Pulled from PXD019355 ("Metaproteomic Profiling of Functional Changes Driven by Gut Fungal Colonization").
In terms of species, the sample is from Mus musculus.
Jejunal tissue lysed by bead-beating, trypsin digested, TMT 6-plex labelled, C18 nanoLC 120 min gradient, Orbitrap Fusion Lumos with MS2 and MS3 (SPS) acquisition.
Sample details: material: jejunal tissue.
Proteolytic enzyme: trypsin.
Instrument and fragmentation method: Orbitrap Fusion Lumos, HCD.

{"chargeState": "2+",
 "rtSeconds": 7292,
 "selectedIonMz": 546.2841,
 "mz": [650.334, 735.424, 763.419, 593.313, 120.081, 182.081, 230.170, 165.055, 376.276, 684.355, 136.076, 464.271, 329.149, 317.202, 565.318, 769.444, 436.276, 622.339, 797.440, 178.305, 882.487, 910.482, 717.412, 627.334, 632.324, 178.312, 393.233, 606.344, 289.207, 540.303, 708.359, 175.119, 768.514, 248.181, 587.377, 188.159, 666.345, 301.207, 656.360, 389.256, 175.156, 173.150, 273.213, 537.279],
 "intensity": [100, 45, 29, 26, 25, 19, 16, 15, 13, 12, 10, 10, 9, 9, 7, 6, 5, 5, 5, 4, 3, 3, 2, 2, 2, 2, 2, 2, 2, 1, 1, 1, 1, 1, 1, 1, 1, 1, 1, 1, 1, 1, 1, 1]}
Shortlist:
  [TMT6plex]-SFEGLFY (near certain)
Modified residues: a TMT 6/10/11-plex tag on the N-terminus | Chemical formula: C51[13C]4H75N8[15N]O14 | Calculated monoisotopic mass: 1090.5538 Da | Mass error: -0.1 ppm | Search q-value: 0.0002 | Measured neutral mass: 1090.554 Da | Cleavage: one end was not made by the enzyme | Stretches of unproven order: none
Ions assigned:
- y1 +Y, 182.081
- y2 +F, 329.149
- b1 +[TMT6plex]-S, 317.202
- b2 +F, 464.271
- b3 +E, 593.313
- b4 +G, 650.334
- b5 +L, 763.419
- b6 +F, 910.482
- b4-18, 632.324
- a1, 289.207
- a2, 436.276
- a3, 565.318
- a4, 622.339
- a5, 735.424
- a6, 882.487
- precursor-18^2, 537.279
- immonium F, 120.081
- immonium Y, 136.076
- intact tag, 230.170